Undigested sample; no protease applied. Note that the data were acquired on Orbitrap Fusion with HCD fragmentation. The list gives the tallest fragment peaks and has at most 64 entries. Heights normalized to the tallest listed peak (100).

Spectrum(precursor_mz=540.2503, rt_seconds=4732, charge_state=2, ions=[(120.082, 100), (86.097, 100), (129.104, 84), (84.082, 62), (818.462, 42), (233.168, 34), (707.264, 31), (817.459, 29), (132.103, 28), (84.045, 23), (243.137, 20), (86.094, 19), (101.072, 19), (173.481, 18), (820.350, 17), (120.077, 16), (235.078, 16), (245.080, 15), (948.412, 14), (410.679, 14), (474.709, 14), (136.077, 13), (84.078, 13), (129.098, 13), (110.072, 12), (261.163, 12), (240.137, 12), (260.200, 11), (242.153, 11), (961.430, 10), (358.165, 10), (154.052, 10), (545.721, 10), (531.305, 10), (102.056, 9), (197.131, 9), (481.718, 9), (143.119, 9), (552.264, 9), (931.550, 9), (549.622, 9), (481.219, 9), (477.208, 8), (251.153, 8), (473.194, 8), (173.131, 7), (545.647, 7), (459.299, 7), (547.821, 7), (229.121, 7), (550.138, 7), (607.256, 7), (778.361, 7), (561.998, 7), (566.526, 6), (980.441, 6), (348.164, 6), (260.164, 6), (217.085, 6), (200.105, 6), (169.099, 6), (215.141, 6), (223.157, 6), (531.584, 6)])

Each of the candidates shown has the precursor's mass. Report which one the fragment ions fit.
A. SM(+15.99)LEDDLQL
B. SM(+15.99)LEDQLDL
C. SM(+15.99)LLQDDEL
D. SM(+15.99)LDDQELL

A fits best. How many b and y ions match? 8 for A, 5 for B, 4 for C and 4 for D.

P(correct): 99%
Labelled peaks:
- imm. E-H2O, 84.045
- imm. L/I, 86.097
- imm. Q, 101.072
- imm. E, 102.056
- y1, 132.103
- b2, 235.078
- y2-H2O, 242.153
- y2-NH3, 243.137
- y2, 260.164
- b3, 348.164
- internal LED, 358.165
- internal LEDD, 473.194
- b4, 477.208
- b6, 707.264
- b7, 820.350
- b8, 948.412